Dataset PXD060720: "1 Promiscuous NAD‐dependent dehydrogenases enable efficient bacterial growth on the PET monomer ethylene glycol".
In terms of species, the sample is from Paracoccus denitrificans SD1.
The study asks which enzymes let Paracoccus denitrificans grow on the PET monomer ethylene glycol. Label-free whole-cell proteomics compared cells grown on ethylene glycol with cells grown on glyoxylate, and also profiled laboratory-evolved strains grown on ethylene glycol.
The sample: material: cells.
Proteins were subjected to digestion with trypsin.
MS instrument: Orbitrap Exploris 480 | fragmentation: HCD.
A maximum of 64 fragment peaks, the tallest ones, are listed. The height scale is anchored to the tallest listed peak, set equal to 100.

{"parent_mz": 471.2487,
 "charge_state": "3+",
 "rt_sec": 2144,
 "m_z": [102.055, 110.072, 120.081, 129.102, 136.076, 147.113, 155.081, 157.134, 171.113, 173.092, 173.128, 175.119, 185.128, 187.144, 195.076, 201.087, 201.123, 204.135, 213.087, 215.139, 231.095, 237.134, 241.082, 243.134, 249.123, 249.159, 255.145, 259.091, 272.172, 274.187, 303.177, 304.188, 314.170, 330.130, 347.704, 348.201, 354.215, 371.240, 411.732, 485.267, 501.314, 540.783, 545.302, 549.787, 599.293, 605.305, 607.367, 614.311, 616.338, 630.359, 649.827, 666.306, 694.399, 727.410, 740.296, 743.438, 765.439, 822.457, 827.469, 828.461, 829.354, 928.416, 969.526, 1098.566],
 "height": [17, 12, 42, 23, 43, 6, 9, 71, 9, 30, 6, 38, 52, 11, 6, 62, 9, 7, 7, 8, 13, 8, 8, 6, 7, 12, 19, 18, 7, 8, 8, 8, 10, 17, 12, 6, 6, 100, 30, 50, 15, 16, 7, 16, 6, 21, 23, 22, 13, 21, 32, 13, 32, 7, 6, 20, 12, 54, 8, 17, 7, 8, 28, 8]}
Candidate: IAEEFGASHVPVR, 99%
PTMs: none
Backbone bonds with an ion: 11 of 12
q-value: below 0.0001
Source protein: Transcriptional regulator, GntR family (Pden_2922, A1B662)
Stretches of unproven order: H9-V10
Marked peaks: 175.119 y1, 274.187 y2, 371.240 y3, 607.367 y5, 304.188 y5(2+), 694.399 y6, 347.704 y6(2+), 765.439 y7, 822.457 y8, 411.732 y8(2+), 969.526 y9, 485.267 y9(2+), 1098.566 y10, 549.787 y10(2+), 614.311 y11(2+), 649.827 y12(2+), 185.128 b2, 314.170 b3, 354.215 y3-17, 540.783 y10-18(2+), 605.305 y11-18(2+), 157.134 a2, 173.092 int AE-28, 201.087 int AE, 231.095 int EE-28, 237.134 int HV, 241.082 int EE-18, 259.091 int EE, 330.130 int AEE, 102.055 E immonium, 110.072 H immonium, 120.081 F immonium